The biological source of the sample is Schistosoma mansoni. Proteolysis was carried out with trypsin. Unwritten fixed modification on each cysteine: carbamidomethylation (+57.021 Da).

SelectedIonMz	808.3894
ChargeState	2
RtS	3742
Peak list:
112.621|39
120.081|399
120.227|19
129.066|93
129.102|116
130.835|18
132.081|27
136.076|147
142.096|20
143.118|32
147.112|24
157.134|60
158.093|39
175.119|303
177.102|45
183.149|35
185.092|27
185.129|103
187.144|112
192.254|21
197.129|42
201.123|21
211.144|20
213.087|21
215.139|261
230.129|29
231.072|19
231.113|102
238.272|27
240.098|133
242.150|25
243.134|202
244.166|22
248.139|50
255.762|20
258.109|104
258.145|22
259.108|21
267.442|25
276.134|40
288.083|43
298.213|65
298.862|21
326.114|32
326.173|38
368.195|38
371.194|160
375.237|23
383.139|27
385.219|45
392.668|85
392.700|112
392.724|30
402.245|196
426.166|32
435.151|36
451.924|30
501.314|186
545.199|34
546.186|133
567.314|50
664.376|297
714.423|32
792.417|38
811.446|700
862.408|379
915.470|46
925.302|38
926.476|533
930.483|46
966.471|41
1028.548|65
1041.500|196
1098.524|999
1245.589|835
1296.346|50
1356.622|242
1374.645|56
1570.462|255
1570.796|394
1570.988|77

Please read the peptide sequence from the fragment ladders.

The 2+ precursor ion, m/z 808.3894, has neutral mass 1614.764 Da.

y-ion series, C-terminus onward, starting at 19.018 (water plus a proton):
y1 175.119: +156.101 = R
y3 402.245: +227.126 = a gap that fits A + R, or L/I + N, or Q + V (order open)
y4 501.314: +99.069 = V
y5 664.376: +163.062 = Y
y6 811.446: +147.070 = F
y7 926.476: +115.030 = D
y8 1041.500: +115.024 = D
y9 1098.524: +57.024 = G
y10 1245.589: +147.065 = F
Step from the final y ion to the whole peptide (MH+): 370.18 = a gap (residues unknown)

The b series is read from the N-terminus and starts from a proton (1.007):
b2 243.134: +242.127 = a gap that fits E + L/I, or K + N (order open)
b3 371.194: +128.060 = Q

Sequence with mass gaps: (242.127 Da)QFGDDFYV(227.126 Da)R.

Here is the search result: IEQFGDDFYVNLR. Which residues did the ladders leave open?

242.127: IE, 242.127 by calculation
227.126: NL, 227.127 by calculation
Calculated mass 1614.768 Da; observed 1614.764 Da.

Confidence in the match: firm
Fragment ions:
120.08 → immonium F
136.08 → immonium Y
158.09 → y(1)-NH3
175.12 → y(1)
215.14 → a(2)
240.10 → int EQ-H2O
243.13 → b(2)
248.14 → int QF-CO
258.11 → int EQ
276.13 → int QF
288.08 → int GDD
371.19 → b(3)
385.22 → y(3)-NH3
402.25 → y(3)
426.17 → int DFY
435.15 → int FGDD
501.31 → y(4)
664.38 → y(5)
811.45 → y(6)
926.48 → y(7)
1041.50 → y(8)
1098.52 → y(9)
1245.59 → y(10)
1356.62 → y(11)-NH3